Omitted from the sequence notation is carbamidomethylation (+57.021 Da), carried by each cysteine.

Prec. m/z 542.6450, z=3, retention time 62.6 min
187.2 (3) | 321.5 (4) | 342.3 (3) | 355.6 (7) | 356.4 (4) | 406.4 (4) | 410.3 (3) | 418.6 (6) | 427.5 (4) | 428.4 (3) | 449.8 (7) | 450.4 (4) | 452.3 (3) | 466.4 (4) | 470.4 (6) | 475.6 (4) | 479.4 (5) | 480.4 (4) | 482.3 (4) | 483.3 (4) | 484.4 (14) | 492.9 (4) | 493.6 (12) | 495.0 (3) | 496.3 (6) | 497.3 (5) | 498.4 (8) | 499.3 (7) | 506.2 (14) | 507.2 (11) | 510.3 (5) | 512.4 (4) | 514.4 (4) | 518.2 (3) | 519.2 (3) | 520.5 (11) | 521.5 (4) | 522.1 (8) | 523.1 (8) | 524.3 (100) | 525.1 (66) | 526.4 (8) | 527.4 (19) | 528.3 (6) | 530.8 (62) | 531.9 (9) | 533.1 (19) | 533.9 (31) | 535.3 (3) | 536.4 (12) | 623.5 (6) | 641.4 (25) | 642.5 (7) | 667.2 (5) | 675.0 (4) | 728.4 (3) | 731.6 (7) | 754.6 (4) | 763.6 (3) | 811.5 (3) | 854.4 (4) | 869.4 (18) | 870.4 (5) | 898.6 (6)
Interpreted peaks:
y5 527.4
y7 +IN 754.6
y8 +G 811.5
y8(2+) 406.4
y9 +S 898.6
y9(2+) 449.8
b2 +EG 187.2
b7 728.4
y11-H2O(2+) 533.9
b4-H2O 410.3
b5-H2O 524.3
b10-H2O(2+) or y10-H2O(2+) 484.4
y10(2+) or b10(2+) 493.6
y6 or b6 641.4
y5 M+1 528.3
Assignment: EGLKNVSSGINPIGIK
Probability: 0.99
PTMs: none; Chemical formula: C71H124N20O23; Monoisotopic mass: 1624.9148 Da; Error: -1.0 ppm; Share of listed intensity explained: 37%; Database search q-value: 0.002; Taxon: Borreliella burgdorferi; Residues whose order the peaks leave open: E1-G2, L3-S7, I10-N11, P12-K16

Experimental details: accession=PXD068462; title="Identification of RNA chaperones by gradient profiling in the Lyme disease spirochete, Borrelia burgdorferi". This one is from Borreliella burgdorferi. The sample: run type: fraction series; strain: B31-5A4; material: cell lysate; medium: BSK-II medium; extract: glycerol gradient 10-40% fraction; fraction: fraction 2. Peptides were produced with trypsin as the protease. Instrument: LTQ Orbitrap Velos (fragmentation by CID). MS2 resolution: low (0.5 m/z tolerance).